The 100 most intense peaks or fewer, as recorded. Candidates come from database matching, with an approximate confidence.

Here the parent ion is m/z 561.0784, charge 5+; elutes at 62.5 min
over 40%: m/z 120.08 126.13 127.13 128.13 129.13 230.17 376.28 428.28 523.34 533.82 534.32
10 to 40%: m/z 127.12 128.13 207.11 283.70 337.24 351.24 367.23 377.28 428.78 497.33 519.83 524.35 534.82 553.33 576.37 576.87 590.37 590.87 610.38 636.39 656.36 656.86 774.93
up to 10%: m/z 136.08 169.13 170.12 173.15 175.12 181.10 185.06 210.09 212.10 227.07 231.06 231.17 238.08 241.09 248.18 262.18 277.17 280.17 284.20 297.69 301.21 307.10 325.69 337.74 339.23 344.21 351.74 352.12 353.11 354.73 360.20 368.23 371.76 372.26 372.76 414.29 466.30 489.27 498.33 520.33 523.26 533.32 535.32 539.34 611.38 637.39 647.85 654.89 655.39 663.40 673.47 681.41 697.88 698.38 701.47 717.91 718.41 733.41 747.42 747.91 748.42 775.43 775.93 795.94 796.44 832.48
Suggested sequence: [TMT6plex]-NK[TMT6plex]PGPNIES[Phospho]GNEDDDASFK[TMT6plex]
Confidence: 99%
Mods: a TMT 6/10/11-plex tag on the N-terminus, a TMT 6/10/11-plex tag on K2, phosphorylation on S9 and a TMT 6/10/11-plex tag on K19; Formula: C108[13C]12H189N27[15N]3O44P; Share of listed intensity explained: 66%; Protein's organism: Homo sapiens; Stretches of unproven order: P3-G4, P5-N6, S9-D14
Labelled peaks: y1 376.28, b6^2 533.82, reporter ion 126.13, F immonium 120.08, b6^2+i 534.32, reporter ion 127.13, reporter ion 129.13, intact tag 230.17, y2 523.34, reporter ion 128.13, b4^2 428.28, reporter ion 128.13, reporter ion 127.12, y3 610.38, b2^2 351.24, b7^2 590.37, y1+i 377.28, b4^2+i 428.78, b7^2+i 590.87, b6^2+2i 534.82, b11-98^2 774.93, y2+i 524.35, b11-98^2+i 775.43, b2 701.47, b2^2+i 351.74, b10-98^2 717.91, y3+i 611.38, int. DD 231.06, b1 344.21, b8^2 654.89, y5 796.44, y4 681.41, y2^2 262.18, b8^2+i 655.39, b10-98^2+i 718.41, b11-98^2+2i 775.93, intact tag+i 231.17, int. PN 212.10, a2 673.47, y4-18 663.40

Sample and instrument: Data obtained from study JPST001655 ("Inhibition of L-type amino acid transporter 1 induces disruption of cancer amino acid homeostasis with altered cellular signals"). The sample was obtained from Homo sapiens. The sample: material: biliary tract cancer cells; strain: KKU-100; time: 15 min; extract: Fe(III)-IMAC phosphopeptide enrichment. Digestion enzyme: trypsin. MS instrument: Q Exactive.